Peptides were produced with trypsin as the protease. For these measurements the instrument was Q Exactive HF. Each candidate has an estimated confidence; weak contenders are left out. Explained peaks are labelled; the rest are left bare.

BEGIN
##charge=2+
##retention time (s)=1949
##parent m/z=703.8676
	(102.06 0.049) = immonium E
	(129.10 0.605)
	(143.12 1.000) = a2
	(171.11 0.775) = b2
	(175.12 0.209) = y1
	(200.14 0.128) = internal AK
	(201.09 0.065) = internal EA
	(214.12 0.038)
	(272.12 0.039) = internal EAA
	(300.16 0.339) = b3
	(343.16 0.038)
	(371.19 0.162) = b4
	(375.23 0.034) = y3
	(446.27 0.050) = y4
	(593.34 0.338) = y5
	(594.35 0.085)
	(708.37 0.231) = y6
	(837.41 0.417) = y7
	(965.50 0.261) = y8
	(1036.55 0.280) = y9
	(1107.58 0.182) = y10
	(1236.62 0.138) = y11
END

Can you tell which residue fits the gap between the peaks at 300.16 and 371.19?
The gap comes to 71.03. The residue that fits is alanine (A), residue mass 71.04.

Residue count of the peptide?
13 residues.

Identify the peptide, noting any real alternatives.
- AVEAAKEDFATVR 0.99